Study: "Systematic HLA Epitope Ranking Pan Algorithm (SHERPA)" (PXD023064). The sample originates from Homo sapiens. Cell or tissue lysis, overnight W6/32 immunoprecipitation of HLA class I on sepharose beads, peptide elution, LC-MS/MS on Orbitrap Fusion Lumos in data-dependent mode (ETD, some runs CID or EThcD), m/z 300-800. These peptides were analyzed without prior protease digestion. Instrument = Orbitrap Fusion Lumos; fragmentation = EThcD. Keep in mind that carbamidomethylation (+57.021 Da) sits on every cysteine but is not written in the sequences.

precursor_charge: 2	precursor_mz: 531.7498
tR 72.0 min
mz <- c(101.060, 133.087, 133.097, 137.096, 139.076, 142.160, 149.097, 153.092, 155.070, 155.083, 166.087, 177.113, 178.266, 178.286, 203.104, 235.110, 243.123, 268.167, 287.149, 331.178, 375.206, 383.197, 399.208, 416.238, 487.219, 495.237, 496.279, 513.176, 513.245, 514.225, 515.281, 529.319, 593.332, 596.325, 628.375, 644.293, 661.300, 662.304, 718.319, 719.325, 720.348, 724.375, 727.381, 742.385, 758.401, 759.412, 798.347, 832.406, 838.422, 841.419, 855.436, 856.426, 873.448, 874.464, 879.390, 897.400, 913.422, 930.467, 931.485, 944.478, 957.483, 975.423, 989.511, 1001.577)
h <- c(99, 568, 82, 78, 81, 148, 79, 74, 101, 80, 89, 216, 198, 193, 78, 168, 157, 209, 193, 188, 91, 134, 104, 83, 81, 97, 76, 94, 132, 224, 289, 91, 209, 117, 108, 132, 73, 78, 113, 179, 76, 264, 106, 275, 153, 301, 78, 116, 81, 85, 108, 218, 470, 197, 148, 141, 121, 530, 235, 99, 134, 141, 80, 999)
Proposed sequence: ETIGPLMNGM
Probability: 99%
Modifications: none
Chemical formula: C44H75N11O15S2
Share of listed intensity explained: 35%
Bonds covered: 8 of 9
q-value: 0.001
Protein: DnaJ homolog subfamily C member 13 (DNAJC13, O75165)
Residues: 2090-2099
Precursor neutral mass: 1061.485 Da
Peak identities: 930.47: c9 | 873.45: c8 | 759.41: c7 | 515.28: c5 | 742.39: b7 | 724.38: b7-18 | 856.43: b8 | 268.17: internal IGP | 593.33: b6-18 | 719.33: y7 | 758.40: c7-1 | 383.20: b4-18 | 832.41: y8 | 628.38: c6 | 399.21: internal GPLM | 838.42: b8-18 | 203.10: a2 | 662.30: y6